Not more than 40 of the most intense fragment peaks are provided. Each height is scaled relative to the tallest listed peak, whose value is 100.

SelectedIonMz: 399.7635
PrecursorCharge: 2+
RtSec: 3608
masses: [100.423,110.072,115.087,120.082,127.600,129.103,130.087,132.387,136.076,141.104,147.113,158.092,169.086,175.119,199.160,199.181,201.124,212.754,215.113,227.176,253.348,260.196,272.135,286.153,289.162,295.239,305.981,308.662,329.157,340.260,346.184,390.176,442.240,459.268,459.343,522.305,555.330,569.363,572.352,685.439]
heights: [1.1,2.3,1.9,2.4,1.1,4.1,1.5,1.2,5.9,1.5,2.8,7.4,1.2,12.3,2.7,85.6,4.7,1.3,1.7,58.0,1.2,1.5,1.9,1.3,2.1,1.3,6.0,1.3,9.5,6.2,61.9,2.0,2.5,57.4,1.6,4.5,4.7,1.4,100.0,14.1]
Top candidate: LLLLGGGR (0.99)
PTMs: none | Precursor mass error: +0.2 ppm | Matched intensity: 88% | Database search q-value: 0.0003 | Protein's organism: Clostridioides difficile
Fragment ions: 572.352 is y6, 199.181 is a2, 346.184 is y4, 227.176 is b2, 459.268 is y5, 685.439 is y7, 175.119 is y1, 329.157 is y4-NH3, 158.092 is y1-NH3, 340.260 is b3, 555.330 is y6-NH3, 442.240 is y5-NH3, 289.162 is y3, 272.135 is y3-NH3, 215.113 is y2-NH3

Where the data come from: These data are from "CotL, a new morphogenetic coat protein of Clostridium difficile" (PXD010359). The sample was taken from Clostridioides difficile 630. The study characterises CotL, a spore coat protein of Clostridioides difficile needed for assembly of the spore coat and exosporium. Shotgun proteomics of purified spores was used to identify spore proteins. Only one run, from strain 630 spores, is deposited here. Spore protein pellets in 8 M urea/100 mM NH4HCO3, sonicated, reduced (TCEP), alkylated (iodoacetamide), digested with Lys-C then trypsin, C18 desalted; nLC-1000 coupled to Q Exactive HF, DDA. Digested with trypsin. Data were collected with HCD fragmentation on Q Exactive HF.